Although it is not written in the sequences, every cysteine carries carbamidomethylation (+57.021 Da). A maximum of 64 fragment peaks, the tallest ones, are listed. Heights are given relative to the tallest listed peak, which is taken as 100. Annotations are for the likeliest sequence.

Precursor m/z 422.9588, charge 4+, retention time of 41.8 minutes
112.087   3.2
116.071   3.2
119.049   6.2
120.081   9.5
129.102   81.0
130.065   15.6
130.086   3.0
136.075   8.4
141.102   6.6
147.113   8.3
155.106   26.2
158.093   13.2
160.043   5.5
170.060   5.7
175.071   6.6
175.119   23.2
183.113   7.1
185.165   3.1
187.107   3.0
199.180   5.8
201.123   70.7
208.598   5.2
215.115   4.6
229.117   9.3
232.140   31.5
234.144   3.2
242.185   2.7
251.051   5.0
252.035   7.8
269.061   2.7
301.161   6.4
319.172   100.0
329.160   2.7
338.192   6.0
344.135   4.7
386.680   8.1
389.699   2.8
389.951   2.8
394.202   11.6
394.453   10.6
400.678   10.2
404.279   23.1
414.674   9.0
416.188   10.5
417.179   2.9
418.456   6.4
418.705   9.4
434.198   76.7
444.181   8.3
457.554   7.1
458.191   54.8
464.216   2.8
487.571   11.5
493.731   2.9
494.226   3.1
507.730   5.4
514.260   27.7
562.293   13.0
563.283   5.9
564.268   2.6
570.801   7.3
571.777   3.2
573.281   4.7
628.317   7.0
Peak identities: 175.12 y1+, 232.14 y2+, 319.17 y3+, 434.20 y4+, 562.29 y5+, 338.19 y6++, 464.22 y8++, 487.57 y13+++, 394.20 y14++++, 229.12 b2+, 628.32 b11++, 158.09 y1-NH3+, 215.12 y2-NH3+, 301.16 y3-H2O+, 416.19 y4-H2O+, 208.60 y4-H2O++, 201.12 a2+, 418.46 precursor-H2O++++, 418.71 precursor-NH3++++, 242.19 int(LK), 494.23 int(D(+37.95)VLK), 112.09 immonium R-NH3, 136.08 immonium Y, 394.45 y14++++ 13C
Potential peptides:
1. DLATVYVDVLKDSGR plus a calcium ion in place of two protons (+37.947 Da), site not determined 90%
Source protein: Apolipoprotein A-I (APOA1, P02647) | Residues: 37-51 | Precursor neutral mass: 1687.806 Da

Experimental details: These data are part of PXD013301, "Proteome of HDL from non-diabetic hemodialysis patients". The sample was prepared from Homo sapiens. Experimental condition: material: HDL from plasma; clinical group: healthy control (potential kidney donor). Cleavage enzyme: trypsin. Mass spectrometer used: Q Exactive.